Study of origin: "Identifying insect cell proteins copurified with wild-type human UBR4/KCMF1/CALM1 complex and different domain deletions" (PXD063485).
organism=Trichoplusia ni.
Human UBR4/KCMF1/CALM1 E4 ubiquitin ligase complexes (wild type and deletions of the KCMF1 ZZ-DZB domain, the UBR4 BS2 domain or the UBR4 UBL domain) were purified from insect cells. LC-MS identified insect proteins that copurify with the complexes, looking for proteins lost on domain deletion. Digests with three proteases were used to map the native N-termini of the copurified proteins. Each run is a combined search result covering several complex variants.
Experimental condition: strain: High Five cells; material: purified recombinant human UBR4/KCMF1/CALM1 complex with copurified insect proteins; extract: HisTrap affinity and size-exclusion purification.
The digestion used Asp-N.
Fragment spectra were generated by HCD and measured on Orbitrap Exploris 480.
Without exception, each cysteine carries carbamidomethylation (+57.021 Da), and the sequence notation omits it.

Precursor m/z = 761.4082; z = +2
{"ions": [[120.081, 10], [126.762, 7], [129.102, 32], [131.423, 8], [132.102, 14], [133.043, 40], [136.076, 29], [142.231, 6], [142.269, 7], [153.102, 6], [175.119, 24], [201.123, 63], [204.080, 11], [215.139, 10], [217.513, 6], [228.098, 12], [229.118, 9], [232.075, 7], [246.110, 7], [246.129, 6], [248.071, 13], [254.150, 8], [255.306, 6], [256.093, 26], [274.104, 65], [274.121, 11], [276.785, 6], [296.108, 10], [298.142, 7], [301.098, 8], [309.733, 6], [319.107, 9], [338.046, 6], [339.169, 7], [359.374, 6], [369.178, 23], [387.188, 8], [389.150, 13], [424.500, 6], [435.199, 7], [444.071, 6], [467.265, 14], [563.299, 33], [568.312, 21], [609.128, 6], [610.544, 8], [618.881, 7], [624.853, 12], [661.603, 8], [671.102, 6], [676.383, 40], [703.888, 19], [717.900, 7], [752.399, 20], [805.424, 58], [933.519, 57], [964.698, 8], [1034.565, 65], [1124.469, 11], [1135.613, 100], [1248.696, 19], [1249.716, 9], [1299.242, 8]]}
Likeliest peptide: DGTITTKELGTVMR
How sure: 90%
Other contenders: none
Molecular formula: C63H112N18O23S; Monoisotopic mass: 1520.7868 Da; Precursor mass error: +9.9 ppm; Matched intensity: 62%; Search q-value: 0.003; Protein match: Calmodulin isoform X1 (LOC113505800, A0A7E5WVW2); Location: 29-42; Protein's organism: Trichoplusia ni; Termini: one end was not made by the enzyme; Order taken from the database: G2-T3, G10-M13
Peaks accounted for: 175.119 is y1; 201.123 is int. TV; 215.139 is int. TI; 246.110 is a3; 256.093 is b3-18; 274.104 is b3; 369.178 is b4-18; 387.188 is b4; 467.265 is y8(2+); 563.299 is y5; 568.312 is y10(2+); 624.853 is y11(2+); 676.383 is y6; 703.888 is y13(2+); 752.399 is prec-18(2+); 805.424 is y7; 933.519 is y8; 1034.565 is y9; 1135.613 is y10; 1248.696 is y11